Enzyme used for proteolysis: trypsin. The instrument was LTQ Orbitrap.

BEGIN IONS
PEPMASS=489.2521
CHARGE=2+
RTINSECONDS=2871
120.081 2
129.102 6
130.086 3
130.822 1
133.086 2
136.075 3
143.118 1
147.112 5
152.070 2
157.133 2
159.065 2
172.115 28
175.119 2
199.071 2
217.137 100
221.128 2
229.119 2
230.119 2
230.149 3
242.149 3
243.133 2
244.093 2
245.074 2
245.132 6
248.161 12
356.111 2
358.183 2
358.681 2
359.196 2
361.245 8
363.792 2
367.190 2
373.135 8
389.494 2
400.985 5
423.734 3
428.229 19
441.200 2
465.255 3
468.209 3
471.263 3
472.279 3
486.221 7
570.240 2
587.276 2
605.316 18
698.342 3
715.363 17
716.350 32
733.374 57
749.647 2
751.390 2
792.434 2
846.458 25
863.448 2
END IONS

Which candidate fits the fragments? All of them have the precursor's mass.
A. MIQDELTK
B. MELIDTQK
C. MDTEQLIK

A, i.e. MIQDELTK.

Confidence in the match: 99%
Peak identities:
217.137,a2
733.374,y6
716.350,y6-NH3
846.458,y7
605.316,y5
715.363,y6-H2O
248.161,y2
373.135,int. QDE
361.245,y3
486.221,int. IQDE
245.132,b2
129.102,y1-H2O
147.112,y1
472.279,y4-H2O
242.149,int. IQ
423.734,y7²⁺
130.086,y1-NH3
230.149,y2-H2O
358.681,y6-NH3²⁺
358.183,y6-H2O²⁺
367.190,y6²⁺
244.093,int. QD
243.133,int. EL